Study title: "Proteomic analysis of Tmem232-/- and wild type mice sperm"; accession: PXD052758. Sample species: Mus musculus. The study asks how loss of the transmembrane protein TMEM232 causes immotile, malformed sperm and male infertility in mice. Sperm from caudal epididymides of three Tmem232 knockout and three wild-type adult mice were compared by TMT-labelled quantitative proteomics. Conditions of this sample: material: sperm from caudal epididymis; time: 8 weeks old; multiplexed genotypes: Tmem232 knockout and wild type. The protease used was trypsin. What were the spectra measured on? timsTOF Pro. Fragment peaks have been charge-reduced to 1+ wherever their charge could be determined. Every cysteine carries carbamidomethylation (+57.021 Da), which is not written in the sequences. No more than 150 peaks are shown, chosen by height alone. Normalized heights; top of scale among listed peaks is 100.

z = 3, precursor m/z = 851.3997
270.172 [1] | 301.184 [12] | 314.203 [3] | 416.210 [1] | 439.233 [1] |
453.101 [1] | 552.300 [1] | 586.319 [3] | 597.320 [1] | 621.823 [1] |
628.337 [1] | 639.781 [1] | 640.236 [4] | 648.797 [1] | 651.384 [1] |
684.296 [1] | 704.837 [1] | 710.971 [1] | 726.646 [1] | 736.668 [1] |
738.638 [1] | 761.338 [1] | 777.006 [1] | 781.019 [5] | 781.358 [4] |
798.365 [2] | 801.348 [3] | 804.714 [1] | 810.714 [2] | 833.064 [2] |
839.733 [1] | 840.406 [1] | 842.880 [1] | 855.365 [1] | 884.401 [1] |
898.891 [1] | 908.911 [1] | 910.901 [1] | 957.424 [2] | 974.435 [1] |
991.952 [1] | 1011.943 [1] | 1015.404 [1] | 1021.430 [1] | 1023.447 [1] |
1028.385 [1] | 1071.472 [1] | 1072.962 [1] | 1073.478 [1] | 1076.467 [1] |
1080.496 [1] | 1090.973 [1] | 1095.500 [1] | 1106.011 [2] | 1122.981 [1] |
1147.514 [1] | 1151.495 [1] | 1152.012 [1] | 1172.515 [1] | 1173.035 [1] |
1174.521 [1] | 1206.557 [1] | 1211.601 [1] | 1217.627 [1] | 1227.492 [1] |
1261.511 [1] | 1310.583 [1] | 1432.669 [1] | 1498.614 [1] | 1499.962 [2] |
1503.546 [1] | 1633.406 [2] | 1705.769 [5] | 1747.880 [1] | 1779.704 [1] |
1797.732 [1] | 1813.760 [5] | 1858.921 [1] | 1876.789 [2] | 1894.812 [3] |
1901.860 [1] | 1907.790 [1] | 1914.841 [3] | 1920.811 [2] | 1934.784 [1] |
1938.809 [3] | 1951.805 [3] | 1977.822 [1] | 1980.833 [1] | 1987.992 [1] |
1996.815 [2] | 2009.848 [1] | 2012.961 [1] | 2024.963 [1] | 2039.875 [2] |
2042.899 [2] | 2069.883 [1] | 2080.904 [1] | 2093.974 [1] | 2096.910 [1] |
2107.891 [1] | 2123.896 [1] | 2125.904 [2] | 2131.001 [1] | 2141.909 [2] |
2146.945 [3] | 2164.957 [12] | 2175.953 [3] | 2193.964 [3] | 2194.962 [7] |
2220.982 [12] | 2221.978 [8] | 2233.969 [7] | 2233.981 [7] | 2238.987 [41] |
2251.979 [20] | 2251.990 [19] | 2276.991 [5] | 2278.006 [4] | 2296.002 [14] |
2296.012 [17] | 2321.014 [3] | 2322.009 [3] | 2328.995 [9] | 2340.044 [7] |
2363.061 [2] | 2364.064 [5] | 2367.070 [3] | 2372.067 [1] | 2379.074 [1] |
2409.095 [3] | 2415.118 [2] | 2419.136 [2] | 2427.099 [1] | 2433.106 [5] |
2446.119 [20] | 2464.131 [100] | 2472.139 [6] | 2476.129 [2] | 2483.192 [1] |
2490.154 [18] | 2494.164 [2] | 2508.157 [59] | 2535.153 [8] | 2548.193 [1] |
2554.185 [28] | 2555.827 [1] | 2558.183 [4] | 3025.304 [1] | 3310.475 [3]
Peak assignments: y3 +PGK = 301.184, y4 +D = 416.210, y6 +GL = 586.319, y9 +SW[Oxidation]D[Cation:Ca] = 1028.385, y16 = 1813.760, y19 +TQV = 2141.909, y19^2 = 1071.472, y20 +P = 2238.987, y21 +T = 2340.044, b3 +VLT = 314.203, b20 = 2251.990, y17-H2O = 1894.812, y18-H2O^2 = 1011.943, y19-H2O = 2123.896, y20-H2O = 2220.982, b20-H2O = 2233.981, y20-H2O M+1 = 2221.978
Likeliest peptide: VLTPTQVMNRPSSISW[Oxidation]DGLDPGK with a calcium ion in place of two protons (+37.947 Da) (unlocalised)
P(correct): 30%
Other possibilities: VLTPTQVM[Oxidation]NRPSSISWDGLDPGK, carrying a calcium ion in place of two protons (+37.947 Da) at an undetermined site, probability 5%
Positional isomers that this scan does not fully resolve.
Precursor neutral mass: 2551.177 Da